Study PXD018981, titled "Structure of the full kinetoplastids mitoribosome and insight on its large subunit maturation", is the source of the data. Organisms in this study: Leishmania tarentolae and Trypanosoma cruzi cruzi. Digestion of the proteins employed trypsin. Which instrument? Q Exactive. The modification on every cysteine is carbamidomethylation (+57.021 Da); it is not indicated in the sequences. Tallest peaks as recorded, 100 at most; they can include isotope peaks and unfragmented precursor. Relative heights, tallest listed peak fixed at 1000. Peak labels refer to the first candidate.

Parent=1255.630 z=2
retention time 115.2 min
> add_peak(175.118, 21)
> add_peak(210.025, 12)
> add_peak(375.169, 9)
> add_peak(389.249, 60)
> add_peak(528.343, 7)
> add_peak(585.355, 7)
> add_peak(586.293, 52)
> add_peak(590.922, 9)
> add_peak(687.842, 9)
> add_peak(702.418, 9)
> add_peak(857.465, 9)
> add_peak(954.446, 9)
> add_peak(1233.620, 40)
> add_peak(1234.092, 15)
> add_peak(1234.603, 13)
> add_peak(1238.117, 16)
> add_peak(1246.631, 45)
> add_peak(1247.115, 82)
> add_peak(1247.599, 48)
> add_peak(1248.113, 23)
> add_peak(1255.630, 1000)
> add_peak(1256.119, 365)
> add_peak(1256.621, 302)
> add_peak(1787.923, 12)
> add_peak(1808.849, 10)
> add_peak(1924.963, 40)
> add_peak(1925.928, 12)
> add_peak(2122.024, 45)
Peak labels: 175.118 y_1 | 389.249 y_3 | 586.293 b_5 | 702.418 y_6 | 954.446 b_17^2 | 1246.631 precursor-18^2 | 1247.115 precursor-17^2 | 1255.630 precursor^2 | 1787.923 y_16 | 1808.849 b_16 | 1924.963 y_17 | 2122.024 b_19
Top hit: NTVRDHPTTGEELTQEVVDTIR (very likely)
Modifications: none
Theoretical neutral mass: 2509.2409 Da
Explained intensity: 61%
Observed mass: 2509.245 Da
Residues whose order the peaks leave open: N1-D5, P7-E16, V18-D19, T20-I21